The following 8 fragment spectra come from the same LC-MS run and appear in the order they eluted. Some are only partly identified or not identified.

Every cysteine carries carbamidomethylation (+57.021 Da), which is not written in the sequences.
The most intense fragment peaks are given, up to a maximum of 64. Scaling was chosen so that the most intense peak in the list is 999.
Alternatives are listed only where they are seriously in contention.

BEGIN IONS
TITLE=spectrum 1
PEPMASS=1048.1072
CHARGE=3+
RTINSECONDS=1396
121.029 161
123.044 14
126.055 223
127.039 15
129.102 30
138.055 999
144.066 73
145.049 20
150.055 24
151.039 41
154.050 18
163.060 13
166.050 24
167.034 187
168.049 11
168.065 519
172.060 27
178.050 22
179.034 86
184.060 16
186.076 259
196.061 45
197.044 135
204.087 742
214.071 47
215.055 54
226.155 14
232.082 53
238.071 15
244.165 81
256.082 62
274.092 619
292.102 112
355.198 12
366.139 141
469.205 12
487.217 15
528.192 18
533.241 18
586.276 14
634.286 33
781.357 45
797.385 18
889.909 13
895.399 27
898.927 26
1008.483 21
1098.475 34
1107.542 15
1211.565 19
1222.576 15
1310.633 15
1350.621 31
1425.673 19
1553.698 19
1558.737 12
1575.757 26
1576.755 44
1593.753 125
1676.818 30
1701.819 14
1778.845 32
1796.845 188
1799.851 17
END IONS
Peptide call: ENKDVLN[Glycan:HexNAc3Hex4NeuAc1]FTCEPK - 0.90
Monoisotopic mass: 3141.2953 Da; Precursor error: +1.4 ppm; Cleavages seen: 8 of 12; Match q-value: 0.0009; Neutral mass: 3141.300 Da
Annotation:
138.055 → HexNAc fragment
204.087 → HexNAc
274.092 → NeuAc-H2O
168.065 → HexNAc-2H2O
186.076 → HexNAc-H2O
1796.845 → Y1
366.139 → HexHexNAc
1593.753 → Y0
292.102 → NeuAc
244.165 → y2
144.066 → HexNAc fragment
781.357 → y6
634.286 → y5
129.102 → y1-H2O
895.399 → y7
898.927 → Y1²⁺
1008.483 → y8
533.241 → y4
528.192 → Hex2HexNAc
797.385 → Y0²⁺
487.217 → b4
1107.542 → y9
1222.576 → y10
586.276 → b5
226.155 → y2-H2O
355.198 → y3-H2O
469.205 → b4-H2O

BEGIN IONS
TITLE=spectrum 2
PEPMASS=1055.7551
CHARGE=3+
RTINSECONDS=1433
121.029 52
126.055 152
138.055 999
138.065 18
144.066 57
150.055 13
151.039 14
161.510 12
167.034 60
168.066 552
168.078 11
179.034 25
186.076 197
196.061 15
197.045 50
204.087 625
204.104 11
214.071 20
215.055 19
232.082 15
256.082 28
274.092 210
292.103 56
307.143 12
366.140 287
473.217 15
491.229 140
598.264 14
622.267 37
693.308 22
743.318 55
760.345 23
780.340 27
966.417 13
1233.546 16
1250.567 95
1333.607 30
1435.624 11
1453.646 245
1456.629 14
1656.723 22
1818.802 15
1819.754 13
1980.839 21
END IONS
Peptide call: LGN[Glycan:HexNAc4Hex5NeuAc1]WSAMPSCK isolated at M+1 - 0.90
Monoisotopic mass: 3163.2354 Da; Cleavages seen: 6 of 10; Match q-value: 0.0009; Neutral mass: 3164.243 Da (M+1 peak)
Annotation:
138.055 → HexNAc fragment
204.087 → HexNAc
168.066 → HexNAc-2H2O
366.140 → HexHexNAc
1453.646 → Y1
274.092 → NeuAc-H2O
186.076 → HexNAc-H2O
491.229 → y4
1250.567 → Y0
144.066 → HexNAc fragment
292.103 → NeuAc
743.318 → b7-NH3
622.267 → y5
780.340 → y7
760.345 → b7
693.308 → y6
1656.723 → Y2
1980.839 → Y4
473.217 → y4-H2O
966.417 → y8
307.143 → y2

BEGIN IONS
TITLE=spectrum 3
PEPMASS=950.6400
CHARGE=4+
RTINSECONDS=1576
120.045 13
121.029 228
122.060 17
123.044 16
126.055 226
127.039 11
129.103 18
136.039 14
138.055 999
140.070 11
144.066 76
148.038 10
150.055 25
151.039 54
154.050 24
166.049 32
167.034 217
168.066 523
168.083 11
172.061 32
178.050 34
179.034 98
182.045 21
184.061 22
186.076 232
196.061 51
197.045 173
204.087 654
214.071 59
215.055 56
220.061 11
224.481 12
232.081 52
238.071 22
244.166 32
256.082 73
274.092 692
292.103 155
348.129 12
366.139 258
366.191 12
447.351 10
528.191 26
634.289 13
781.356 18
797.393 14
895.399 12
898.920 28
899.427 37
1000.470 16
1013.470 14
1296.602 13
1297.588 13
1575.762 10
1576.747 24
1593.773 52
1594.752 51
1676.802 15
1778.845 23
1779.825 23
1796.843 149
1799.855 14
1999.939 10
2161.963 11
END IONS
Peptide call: ENKDVLN[Glycan:HexNAc4Hex5NeuAc2]FTCEPK isolated at M+1 - 0.90
Monoisotopic mass: 3797.5229 Da; Cleavages seen: 4 of 12; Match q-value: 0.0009; Neutral mass: 3798.531 Da (M+1 peak)
Annotation:
138.055 → HexNAc fragment
274.092 → NeuAc-H2O
204.087 → HexNAc
168.066 → HexNAc-2H2O
366.139 → HexHexNAc
186.076 → HexNAc-H2O
292.103 → NeuAc
1796.843 → Y1
144.066 → HexNAc fragment
1593.773 → Y0
899.427 → Y1²⁺ iso1
244.166 → y2
898.920 → Y1²⁺
528.191 → Hex2HexNAc
781.356 → y6
129.103 → y1-H2O
1000.470 → Y2²⁺
797.393 → Y0²⁺
634.289 → y5
895.399 → y7
2161.963 → Y3
1999.939 → Y2

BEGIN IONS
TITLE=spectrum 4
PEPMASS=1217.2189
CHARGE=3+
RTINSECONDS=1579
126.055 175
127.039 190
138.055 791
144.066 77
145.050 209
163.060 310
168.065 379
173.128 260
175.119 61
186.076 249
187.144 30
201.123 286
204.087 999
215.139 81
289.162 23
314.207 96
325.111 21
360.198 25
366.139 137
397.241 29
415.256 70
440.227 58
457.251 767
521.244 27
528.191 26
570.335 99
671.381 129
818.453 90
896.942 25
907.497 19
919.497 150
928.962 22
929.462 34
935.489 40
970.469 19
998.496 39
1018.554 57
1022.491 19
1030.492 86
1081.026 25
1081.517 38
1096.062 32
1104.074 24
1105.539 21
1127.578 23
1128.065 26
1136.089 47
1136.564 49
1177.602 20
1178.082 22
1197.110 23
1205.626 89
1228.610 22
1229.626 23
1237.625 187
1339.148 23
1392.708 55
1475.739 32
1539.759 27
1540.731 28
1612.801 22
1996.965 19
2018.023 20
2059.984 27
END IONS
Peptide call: TVLTPATNHM[Oxidation]GN[Glycan:HexNAc2Hex6]VTFTIPANR - 0.90
Monoisotopic mass: 3648.6234 Da; Precursor error: +3.1 ppm; Cleavages seen: 13 of 20; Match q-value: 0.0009; Neutral mass: 3648.635 Da
Annotation:
204.087 → HexNAc
138.055 → HexNAc fragment
457.251 → y4
168.065 → HexNAc-2H2O
201.123 → b2
173.128 → a2
186.076 → HexNAc-H2O
1237.625 → Y1²⁺
919.497 → y8
366.139 → HexHexNAc
671.381 → y6
570.335 → y5
314.207 → b3
818.453 → y7
215.139 → internal LT
144.066 → HexNAc fragment
415.256 → b4
175.119 → y1
440.227 → y4-NH3
1018.554 → y9
1136.089 → Y0²⁺
935.489 → b9
929.462 → y17²⁺ iso1
187.144 → internal LT-CO
397.241 → b4-H2O
521.244 → internal PATNH
528.191 → Hex2HexNAc
360.198 → y3
289.162 → y2
1339.148 → Y2²⁺
928.962 → y17²⁺
970.469 → y18-H2O²⁺
907.497 → a9

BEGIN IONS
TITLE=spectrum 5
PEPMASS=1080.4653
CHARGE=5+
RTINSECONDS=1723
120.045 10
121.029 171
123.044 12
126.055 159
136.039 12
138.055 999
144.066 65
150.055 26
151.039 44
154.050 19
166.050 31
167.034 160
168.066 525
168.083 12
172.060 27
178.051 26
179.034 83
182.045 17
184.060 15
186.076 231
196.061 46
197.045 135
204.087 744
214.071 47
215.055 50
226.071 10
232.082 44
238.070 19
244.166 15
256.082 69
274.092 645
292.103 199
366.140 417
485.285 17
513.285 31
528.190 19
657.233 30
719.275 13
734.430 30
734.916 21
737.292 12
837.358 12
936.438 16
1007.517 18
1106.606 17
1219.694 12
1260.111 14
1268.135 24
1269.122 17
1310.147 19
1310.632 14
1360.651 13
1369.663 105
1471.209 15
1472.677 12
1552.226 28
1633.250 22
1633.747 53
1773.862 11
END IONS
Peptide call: VYIHPFHLVIHN[Glycan:HexNAc5Hex6NeuAc3]ESTCEQLAK isolated at M+2 - 0.90
Monoisotopic mass: 5395.2741 Da; Cleavages seen: 4 of 20; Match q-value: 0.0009; Neutral mass: 5397.290 Da (M+2 peak)
Annotation:
138.055 → HexNAc fragment
204.087 → HexNAc
274.092 → NeuAc-H2O
168.066 → HexNAc-2H2O
366.140 → HexHexNAc
186.076 → HexNAc-H2O
292.103 → NeuAc
1369.663 → Y1²⁺
144.066 → HexNAc fragment
1633.747 → Y4²⁺ iso1
513.285 → b4
657.233 → HexHexNAcNeuAc
1552.226 → Y3²⁺
1268.135 → Y0²⁺
1633.250 → Y4²⁺
528.190 → Hex2HexNAc
1106.606 → b9
485.285 → a4
936.438 → y8
1471.209 → Y2²⁺
1219.694 → b10

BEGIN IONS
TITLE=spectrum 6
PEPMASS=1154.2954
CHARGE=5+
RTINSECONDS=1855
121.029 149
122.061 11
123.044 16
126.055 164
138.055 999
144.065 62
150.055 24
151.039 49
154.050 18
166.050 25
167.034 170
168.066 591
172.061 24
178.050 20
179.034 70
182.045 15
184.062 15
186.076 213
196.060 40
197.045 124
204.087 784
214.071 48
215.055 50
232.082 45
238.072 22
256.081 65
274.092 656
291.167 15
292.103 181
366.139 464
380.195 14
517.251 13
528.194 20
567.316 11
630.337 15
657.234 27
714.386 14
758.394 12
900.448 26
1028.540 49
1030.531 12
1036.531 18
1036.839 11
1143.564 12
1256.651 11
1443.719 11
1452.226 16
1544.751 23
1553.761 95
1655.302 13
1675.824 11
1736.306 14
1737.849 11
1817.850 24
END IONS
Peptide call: ELHHLQEQNVSNAFLDKGEFYIGSK, glycosylated (about 2864 Da of glycan, composition uncertain) - 0.90
Neutral mass: 5766.441 Da
Annotation:
138.055 → HexNAc fragment
204.087 → HexNAc
168.066 → HexNAc-2H2O
366.139 → HexHexNAc
186.076 → HexNAc-H2O
1553.761 → Y1²⁺
144.065 → HexNAc fragment
1028.540 → y9
900.448 → y8
528.194 → Hex2HexNAc
1452.226 → Y0²⁺
291.167 → y3
630.337 → b5
380.195 → b3
714.386 → y6
1655.302 → Y2²⁺
517.251 → b4
1143.564 → y10
758.394 → b6
567.316 → y5
1675.824 → y15
1256.651 → y11

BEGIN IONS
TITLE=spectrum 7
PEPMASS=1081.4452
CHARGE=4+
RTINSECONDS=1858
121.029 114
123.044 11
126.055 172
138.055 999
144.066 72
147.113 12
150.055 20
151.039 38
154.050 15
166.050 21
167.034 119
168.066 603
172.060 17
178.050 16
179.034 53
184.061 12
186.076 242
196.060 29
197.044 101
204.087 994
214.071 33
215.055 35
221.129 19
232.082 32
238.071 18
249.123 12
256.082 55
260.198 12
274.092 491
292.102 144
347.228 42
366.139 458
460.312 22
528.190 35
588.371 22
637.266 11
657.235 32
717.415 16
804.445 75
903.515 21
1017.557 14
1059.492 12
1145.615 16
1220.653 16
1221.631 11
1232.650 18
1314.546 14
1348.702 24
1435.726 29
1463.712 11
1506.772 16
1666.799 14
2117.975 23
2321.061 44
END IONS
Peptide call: TFSSMTCASGAN[Glycan:HexNAc4Hex5NeuAc2]VSEQLSLK - 0.90
Monoisotopic mass: 4321.7494 Da; Precursor error: +0.5 ppm; Cleavages seen: 13 of 19; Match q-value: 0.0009; Neutral mass: 4321.752 Da
Annotation:
138.055 → HexNAc fragment
204.087 → HexNAc
168.066 → HexNAc-2H2O
274.092 → NeuAc-H2O
366.139 → HexHexNAc
186.076 → HexNAc-H2O
292.102 → NeuAc
804.445 → y7
144.066 → HexNAc fragment
2321.061 → Y1
347.228 → y3
528.190 → Hex2HexNAc
657.235 → HexHexNAcNeuAc
2117.975 → Y0
588.371 → y5
460.312 → y4
903.515 → y8
221.129 → a2
1232.650 → y12
717.415 → y6
1145.615 → y11
1314.546 → b13
1017.557 → y9
249.123 → b2
147.113 → y1
260.198 → y2
1059.492 → Y0²⁺
637.266 → b6-H2O
1463.712 → y14

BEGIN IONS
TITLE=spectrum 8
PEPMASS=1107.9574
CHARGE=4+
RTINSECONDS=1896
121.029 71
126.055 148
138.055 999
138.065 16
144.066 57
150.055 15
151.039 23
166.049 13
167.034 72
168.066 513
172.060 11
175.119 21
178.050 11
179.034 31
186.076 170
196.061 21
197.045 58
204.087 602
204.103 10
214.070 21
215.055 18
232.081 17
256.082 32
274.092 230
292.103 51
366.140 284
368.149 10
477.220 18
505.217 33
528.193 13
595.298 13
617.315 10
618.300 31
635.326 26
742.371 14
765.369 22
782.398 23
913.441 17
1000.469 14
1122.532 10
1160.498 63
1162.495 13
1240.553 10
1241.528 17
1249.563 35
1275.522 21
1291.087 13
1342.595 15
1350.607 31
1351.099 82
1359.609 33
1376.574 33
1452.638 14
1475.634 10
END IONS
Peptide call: no peptide assigned
Neutral mass: 4427.800 Da

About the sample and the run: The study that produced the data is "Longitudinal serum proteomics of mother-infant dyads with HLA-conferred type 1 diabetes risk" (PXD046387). The sample originates from Homo sapiens. Serum diluted in 8 M urea, reduced (DTT), alkylated (IAA), trypsin digested, SepPak desalted; 500 ng on EASY-nLC 1200 with 40 cm C18 column, Q Exactive HF, data-dependent top-15 HCD. Proteins were proteolysed with trypsin. These are HCD spectra acquired on Q Exactive HF.